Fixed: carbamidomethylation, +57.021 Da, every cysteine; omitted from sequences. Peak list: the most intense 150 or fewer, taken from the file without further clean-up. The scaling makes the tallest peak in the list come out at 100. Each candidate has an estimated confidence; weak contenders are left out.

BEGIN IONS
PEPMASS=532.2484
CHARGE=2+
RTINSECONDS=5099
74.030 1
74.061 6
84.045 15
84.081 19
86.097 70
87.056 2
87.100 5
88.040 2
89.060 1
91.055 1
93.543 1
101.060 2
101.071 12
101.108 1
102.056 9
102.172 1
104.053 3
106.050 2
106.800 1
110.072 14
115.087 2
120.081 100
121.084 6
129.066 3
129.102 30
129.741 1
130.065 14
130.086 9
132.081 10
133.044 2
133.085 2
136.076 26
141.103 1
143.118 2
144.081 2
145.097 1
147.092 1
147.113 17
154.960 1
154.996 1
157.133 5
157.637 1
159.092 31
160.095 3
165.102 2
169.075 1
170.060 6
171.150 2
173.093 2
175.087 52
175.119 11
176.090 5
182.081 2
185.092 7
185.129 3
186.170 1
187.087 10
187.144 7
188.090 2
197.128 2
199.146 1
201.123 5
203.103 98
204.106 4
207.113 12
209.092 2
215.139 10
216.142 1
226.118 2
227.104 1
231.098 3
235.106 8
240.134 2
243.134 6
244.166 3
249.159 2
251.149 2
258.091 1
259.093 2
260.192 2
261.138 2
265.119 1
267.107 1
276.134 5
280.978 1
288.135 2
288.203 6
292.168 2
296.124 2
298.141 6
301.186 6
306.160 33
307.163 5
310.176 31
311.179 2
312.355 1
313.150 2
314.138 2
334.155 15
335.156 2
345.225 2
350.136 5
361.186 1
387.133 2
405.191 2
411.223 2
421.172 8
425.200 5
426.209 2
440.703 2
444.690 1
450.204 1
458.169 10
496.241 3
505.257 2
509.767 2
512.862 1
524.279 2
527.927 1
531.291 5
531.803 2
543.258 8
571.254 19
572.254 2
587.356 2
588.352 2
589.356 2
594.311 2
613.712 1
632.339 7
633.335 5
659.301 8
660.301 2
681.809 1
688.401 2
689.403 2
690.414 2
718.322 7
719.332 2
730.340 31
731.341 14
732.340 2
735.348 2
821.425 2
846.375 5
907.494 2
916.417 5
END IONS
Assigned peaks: 147.113 y1; 310.176 y2; 425.200 y3; 496.241 y4; 659.301 y5; 730.340 y6; 916.417 y7; 334.155 b2; 405.191 b3; 129.102 y1-18; 130.086 y1-17; 450.204 y7-17^2+; 306.160 a2; 350.136 internal YAD; 421.172 internal AYAD; 84.081 Imm-K-17; 88.040 Imm-D; 101.108 Imm-K; 120.081 Imm-F; 136.076 Imm-Y; 159.092 Imm-W; 121.084 Imm-F M+1; 160.095 Imm-W M+1; 307.163 a2 M+1; 311.179 y2 M+1; 335.156 b2 M+1; 660.301 y5 M+1; 731.341 y6 M+1; 732.340 y6 M+2
Call: FWAYADYK
Posterior probability: 0.99
PTMs: none
Formula: C54H66N10O13
Calculated monoisotopic mass: 1062.4811 Da
Cleavages seen: 7 of 7

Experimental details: The origin of the sample is Homo sapiens. Conditions of this sample: material: peripheral blood mononuclear cell nuclear extract; treatment: none (nuclear proteome); extract: nuclear extract, FASP digest; method: label-free, SAX fractionation; fraction: SAX pH 4. enzyme=trypsin. Fragmented using HCD.